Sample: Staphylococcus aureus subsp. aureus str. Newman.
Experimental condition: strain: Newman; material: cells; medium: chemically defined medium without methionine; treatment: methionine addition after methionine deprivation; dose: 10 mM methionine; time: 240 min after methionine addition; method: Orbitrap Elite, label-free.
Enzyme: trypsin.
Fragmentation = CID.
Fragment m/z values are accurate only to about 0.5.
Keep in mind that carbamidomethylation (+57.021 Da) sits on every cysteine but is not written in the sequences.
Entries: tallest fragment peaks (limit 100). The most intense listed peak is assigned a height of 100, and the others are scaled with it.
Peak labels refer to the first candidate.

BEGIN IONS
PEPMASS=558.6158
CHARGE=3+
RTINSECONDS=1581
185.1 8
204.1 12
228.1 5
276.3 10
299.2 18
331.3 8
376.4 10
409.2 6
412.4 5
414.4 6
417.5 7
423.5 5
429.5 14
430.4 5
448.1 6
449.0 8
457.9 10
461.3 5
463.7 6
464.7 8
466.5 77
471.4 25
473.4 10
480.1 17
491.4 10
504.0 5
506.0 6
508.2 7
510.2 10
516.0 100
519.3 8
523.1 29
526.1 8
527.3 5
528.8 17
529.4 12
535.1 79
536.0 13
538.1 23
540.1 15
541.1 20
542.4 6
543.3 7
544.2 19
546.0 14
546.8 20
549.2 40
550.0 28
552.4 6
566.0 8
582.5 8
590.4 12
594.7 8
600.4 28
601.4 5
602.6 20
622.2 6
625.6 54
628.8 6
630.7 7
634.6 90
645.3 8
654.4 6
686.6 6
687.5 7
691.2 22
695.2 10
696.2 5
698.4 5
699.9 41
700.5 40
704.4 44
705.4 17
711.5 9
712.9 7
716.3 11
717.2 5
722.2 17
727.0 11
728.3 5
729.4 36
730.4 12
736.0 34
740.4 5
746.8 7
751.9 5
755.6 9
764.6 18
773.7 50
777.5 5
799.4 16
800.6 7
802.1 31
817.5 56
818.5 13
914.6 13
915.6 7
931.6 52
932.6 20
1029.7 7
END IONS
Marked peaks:
y2: 204.1
y4: 414.4
y5: 471.4
y6: 600.4
y7: 729.4
y8^2: 429.5
y9^2: 480.1
y10: 1029.7
y11^2: 566.0
y12^2: 634.6
y13^2: 699.9
y14^2: 773.7
y15^2: 802.1
y15^3: 535.1
b3: 276.3
b5: 544.2
b6: 645.3
b7: 716.3
b8: 817.5
b8^2: 409.2
b9^2: 473.4
b10^2: 538.1
b11^2: 602.6
b14^2: 736.0
y3-18: 299.2
y6-18: 582.5
y7-18: 711.5
b7-18: 698.4
b8-18: 799.4
b14-18^2: 727.0
b15-18^2: 755.6
b15^3 or y14-18^3: 510.2
b15^2 or y14-18^2: 764.6
y6 13C: 601.4
b7 13C: 717.2
y7 13C: 730.4
b8-18 13C: 800.6
b8 13C: 818.5
Plausible peptides:
  AGFMHTATKEEGPIGK (prob. 99%)
Modifications: none; Precursor mass error: +0.8 ppm; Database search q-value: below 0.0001; Neutral mass: 1672.826 Da; Stretches of unproven order: P13-I14, G15-K16